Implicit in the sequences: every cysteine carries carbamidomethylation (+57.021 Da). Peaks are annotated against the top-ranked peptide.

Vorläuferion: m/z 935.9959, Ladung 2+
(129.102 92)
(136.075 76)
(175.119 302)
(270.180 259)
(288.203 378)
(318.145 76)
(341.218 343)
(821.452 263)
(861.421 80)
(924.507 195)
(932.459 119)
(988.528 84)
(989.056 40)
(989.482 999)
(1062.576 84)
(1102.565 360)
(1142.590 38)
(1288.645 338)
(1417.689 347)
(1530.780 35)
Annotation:
175.119 y1
288.203 y2
861.421 y7
932.459 y8
989.482 y9
1102.565 y10
1288.645 y11
1417.689 y12
1530.780 y13
270.180 b3
341.218 b4
129.102 a2
Candidates: {"GVLAIEWLGACQGLDLR": "99%"}
Mods: only the fixed ones; Molecular formula: C83H135N23O24S; Theoretical neutral mass: 1869.9771 Da; Share of listed intensity explained: 81%; Backbone bonds with an ion: 10 of 16; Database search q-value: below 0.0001; From protein: Histidine ammonia-lyase (hutH, Q88CZ7); Location: 437-453; Protein's organism: Pseudomonas putida; Order not shown by the fragments: G1-L3, C11-D15

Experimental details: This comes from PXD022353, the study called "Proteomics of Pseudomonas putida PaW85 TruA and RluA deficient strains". Sample organism: Pseudomonas putida KT2440. Experimental condition: strain: PaW85 (KT2440 isogenic); material: whole cells; genotype: wild type; medium: M9 glucose + casamino acids; time: mid-log phase. The digest was prepared with trypsin. The experiment used LTQ Orbitrap XL as its mass spectrometer.